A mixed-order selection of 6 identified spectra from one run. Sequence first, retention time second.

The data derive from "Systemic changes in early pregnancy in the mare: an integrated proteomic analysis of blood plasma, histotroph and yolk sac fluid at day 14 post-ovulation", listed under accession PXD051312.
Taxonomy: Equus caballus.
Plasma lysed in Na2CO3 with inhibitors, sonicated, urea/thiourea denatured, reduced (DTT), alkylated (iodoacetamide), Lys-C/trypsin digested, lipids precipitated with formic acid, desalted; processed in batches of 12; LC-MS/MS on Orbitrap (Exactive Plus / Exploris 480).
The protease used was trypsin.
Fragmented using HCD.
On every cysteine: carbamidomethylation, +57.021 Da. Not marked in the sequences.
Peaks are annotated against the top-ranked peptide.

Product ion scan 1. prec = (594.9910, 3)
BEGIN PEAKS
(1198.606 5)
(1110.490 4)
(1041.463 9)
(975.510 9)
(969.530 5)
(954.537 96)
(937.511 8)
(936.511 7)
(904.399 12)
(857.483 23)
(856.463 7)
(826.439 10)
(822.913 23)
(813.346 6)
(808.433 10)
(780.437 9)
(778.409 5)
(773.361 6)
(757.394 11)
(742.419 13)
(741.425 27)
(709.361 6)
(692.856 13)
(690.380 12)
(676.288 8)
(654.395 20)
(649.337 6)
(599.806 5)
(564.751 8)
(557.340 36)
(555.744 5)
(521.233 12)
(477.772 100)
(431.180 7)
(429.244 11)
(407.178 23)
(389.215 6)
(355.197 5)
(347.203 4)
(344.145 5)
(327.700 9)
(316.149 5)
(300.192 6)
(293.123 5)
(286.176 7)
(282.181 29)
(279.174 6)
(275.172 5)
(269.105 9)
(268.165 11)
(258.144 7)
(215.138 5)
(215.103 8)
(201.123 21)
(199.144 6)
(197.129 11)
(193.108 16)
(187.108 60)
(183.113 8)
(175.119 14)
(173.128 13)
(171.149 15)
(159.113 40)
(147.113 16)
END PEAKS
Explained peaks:
* 147.113 = y1
* 857.483 = y8
* 429.244 = y8++
* 954.537 = y9
* 477.772 = y9++
* 1198.606 = y11
* 599.806 = y11++
* 649.337 = y12++
* 692.856 = y13++
* 201.123 = b2
* 300.192 = b3
* 286.176 = y3-NH3
* 742.419 = y7-H2O
* 937.511 = y9-NH3
* 826.439 = y16-H2O++
* 183.113 = b2-H2O
* 282.181 = b3-H2O
* 173.128 = a2
* 159.113 = int(SV-CO)
* 171.149 = int(VV-CO)
* 187.108 = int(SV)
* 199.144 = int(VV)
* 316.149 = int(SVE)
* 344.145 = int(VED)
* 431.180 = int(SVED)
Top hit: LSVVSVEDPPERTAGVK
Assignment confidence: 99%
RT: 51.0 min

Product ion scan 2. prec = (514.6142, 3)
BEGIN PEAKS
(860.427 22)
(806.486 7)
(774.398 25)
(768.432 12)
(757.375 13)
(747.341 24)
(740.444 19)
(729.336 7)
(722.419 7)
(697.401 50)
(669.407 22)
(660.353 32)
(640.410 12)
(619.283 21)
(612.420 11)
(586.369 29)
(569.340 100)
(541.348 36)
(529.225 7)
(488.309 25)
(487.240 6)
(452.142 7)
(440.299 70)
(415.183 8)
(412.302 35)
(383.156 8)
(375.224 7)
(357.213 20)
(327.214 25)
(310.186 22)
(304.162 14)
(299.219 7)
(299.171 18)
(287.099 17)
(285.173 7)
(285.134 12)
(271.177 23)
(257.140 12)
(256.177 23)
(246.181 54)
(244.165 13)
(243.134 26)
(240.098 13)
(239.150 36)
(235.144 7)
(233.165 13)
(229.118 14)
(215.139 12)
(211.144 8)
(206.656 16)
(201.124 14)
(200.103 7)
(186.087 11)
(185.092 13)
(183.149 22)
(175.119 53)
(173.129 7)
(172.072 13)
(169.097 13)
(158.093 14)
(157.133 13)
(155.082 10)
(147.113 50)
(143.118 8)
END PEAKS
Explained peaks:
* 147.113 = y1
* 246.181 = y2
* 375.224 = y3
* 488.309 = y4
* 660.353 = y6
* 774.398 = y7
* 256.177 = b2
* 327.214 = b3
* 440.299 = b4
* 569.340 = b5
* 285.173 = b5++
* 697.401 = b6
* 768.432 = b7
* 357.213 = y3-H2O
* 757.375 = y7-NH3
* 239.150 = b2-NH3
* 310.186 = b3-NH3
* 299.219 = a3
* 412.302 = a4
* 541.348 = a5
* 669.407 = a6
* 740.444 = a7
* 158.093 = int(AN-CO)
* 172.072 = int(NG)
* 186.087 = int(AN)
* 200.103 = int(QA)
* 201.124 = int(DL-CO)
* 215.139 = int(LE-CO)
* 229.118 = int(DL)
* 243.134 = int(LE)
* 287.099 = int(NGD)
* 415.183 = int(GDLE)
Top hit: VRALEQANGDLEVK
Assignment confidence: 99%
RT: 42.5 min

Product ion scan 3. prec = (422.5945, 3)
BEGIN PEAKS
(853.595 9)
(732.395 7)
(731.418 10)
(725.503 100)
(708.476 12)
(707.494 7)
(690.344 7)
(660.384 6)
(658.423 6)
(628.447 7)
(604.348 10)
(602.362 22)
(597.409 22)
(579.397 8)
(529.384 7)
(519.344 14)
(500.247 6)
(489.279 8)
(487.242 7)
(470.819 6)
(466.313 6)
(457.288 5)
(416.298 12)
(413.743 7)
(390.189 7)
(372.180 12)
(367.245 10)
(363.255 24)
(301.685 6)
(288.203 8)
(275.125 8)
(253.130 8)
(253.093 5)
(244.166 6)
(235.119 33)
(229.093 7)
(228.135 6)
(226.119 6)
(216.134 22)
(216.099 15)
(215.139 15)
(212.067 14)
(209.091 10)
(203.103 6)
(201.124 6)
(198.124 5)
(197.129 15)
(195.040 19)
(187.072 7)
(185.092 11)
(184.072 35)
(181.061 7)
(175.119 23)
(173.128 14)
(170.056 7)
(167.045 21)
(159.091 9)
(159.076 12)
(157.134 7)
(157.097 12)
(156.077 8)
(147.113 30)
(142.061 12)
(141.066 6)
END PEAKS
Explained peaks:
* 147.113 = y1
* 628.447 = y5
* 725.503 = y6
* 363.255 = y6++
* 853.595 = y7
* 470.819 = y8++
* 519.344 = y9++
* 229.093 = b2
* 708.476 = y6-NH3
* 212.067 = b2-NH3
* 367.245 = int(PLR)
* 466.313 = int(PLRV)
* 579.397 = int(PLRVI)
Top hit: NNPSKPLRVIK
Assignment confidence: 99%
RT: 23.5 min

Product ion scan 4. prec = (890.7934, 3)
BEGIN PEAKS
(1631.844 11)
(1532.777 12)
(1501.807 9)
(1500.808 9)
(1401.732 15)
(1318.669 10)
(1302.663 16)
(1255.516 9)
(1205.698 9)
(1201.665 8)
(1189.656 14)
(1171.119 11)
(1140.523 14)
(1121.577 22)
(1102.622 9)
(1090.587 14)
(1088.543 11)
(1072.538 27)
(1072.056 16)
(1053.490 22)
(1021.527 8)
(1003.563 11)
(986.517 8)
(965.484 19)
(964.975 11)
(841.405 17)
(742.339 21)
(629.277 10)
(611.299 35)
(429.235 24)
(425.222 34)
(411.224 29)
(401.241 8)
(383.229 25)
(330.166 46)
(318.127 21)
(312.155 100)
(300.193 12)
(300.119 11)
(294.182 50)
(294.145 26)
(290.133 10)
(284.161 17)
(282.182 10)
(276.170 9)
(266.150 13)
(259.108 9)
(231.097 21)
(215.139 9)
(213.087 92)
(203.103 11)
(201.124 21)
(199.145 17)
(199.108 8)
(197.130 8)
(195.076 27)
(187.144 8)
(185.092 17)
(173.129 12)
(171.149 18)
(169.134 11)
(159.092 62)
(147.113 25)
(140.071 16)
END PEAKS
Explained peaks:
* 147.113 = y1
* 294.182 = y2
* 425.222 = y3
* 611.299 = y4
* 742.339 = y5
* 841.405 = y6
* 1053.490 = y8
* 1140.523 = y9
* 964.975 = y16++
* 1021.527 = y17++
* 1121.577 = y19++
* 1171.119 = y20++
* 231.097 = b2
* 330.166 = b3
* 429.235 = b4
* 276.170 = y2-H2O
* 213.087 = b2-H2O
* 312.155 = b3-H2O
* 411.224 = b4-H2O
* 203.103 = a2
* 401.241 = a4
* 171.149 = int(VV-CO)
* 173.129 = int(TV-CO)
* 185.092 = int(SP)
* 187.144 = int(TL-CO)
* 197.130 = int(TL-H2O)
* 199.108 = int(TP)
* 199.145 = int(VV)
* 201.124 = int(TV)
* 215.139 = int(TL)
* 266.150 = int(VSP-H2O)
* 282.182 = int(TVV-H2O)
* 284.161 = int(VSP)
* 290.133 = int(MW-CO)
* 300.119 = int(SPD)
* 300.193 = int(TVV)
* 318.127 = int(MW)
* 629.277 = int(PDVMW)
* 159.092 = imm. W
* 965.484 = y16++ M+1
Top hit: ETVVVTLFSRTPTVSPDVMWMFK
Assignment confidence: 99%
RT: 102.2 min

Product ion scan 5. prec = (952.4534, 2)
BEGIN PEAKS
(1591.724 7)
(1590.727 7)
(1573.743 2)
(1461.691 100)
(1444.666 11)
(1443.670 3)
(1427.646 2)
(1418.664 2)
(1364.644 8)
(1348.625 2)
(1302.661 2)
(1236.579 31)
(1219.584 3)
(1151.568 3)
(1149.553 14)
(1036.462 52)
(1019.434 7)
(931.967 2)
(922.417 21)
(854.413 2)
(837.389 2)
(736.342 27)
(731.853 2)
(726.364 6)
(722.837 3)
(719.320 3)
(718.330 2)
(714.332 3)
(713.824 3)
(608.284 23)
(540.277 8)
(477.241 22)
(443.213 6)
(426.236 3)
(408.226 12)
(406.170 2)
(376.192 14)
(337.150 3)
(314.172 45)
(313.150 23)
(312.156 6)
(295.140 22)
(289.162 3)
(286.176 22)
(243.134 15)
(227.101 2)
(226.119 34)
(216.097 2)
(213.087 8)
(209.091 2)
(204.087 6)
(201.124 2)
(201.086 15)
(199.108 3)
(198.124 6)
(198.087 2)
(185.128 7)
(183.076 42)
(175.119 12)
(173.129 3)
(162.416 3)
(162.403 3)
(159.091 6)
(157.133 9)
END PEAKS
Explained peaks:
* 175.119 = y1
* 289.162 = y2
* 376.192 = y3
* 477.241 = y4
* 608.284 = y5
* 736.342 = y6
* 922.417 = y7
* 1036.462 = y8
* 1149.553 = y9
* 1236.579 = y10
* 1364.644 = y11
* 1461.691 = y12
* 1590.727 = y13
* 201.086 = b2
* 314.172 = b3
* 443.213 = b4
* 1427.646 = b12
* 718.330 = y6-H2O
* 719.320 = y6-NH3
* 1019.434 = y8-NH3
* 1443.670 = y12-H2O
* 1444.666 = y12-NH3
* 722.837 = y12-NH3++
* 183.076 = b2-H2O
* 286.176 = a3
* 157.133 = int(AL-CO)
* 173.129 = int(SI-CO)
* 185.128 = int(AL)
* 198.087 = int(QS-H2O)
* 198.124 = int(PQ-CO)
* 199.108 = int(EP-CO)
* 201.124 = int(SI)
* 209.091 = int(EP-H2O)
* 216.097 = int(QS)
* 226.119 = int(PQ)
* 227.101 = int(EP)
* 243.134 = int(LE)
* 295.140 = int(PQS-H2O)
* 313.150 = int(PQS)
* 426.236 = int(PQSI)
* 540.277 = int(PQSIN)
* 159.091 = imm. W
* 1591.724 = y13 M+1
Top hit: [Acetyl]-SALEPQSINWQMTSNR
Assignment confidence: 99%
RT: 89.1 min

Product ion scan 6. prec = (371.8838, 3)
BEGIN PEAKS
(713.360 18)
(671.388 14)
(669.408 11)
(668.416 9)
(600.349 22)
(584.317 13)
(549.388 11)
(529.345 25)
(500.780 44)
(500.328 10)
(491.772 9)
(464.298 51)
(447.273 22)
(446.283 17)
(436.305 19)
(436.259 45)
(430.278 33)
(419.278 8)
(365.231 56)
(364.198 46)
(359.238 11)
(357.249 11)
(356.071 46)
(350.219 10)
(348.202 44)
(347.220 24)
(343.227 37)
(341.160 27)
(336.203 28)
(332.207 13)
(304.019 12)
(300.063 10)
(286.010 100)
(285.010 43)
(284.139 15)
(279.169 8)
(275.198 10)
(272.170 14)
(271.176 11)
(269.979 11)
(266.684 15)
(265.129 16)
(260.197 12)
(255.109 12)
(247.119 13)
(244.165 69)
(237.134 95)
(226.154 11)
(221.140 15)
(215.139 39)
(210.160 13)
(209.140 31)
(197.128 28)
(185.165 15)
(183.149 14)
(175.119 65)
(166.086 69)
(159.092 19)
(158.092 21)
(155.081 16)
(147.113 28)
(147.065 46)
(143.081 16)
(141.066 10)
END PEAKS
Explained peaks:
* 175.119 = y1
* 359.238 = y3
* 430.278 = y4
* 529.345 = y5
* 343.227 = y6++
* 436.259 = y8++
* 500.780 = y9++
* 158.092 = y1-NH3
* 271.176 = y2-NH3
* 668.416 = y6-NH3
* 491.772 = y9-H2O++
* 215.139 = a2
Top hit: LEADRVAALR
Assignment confidence: 99%
RT: 37.7 min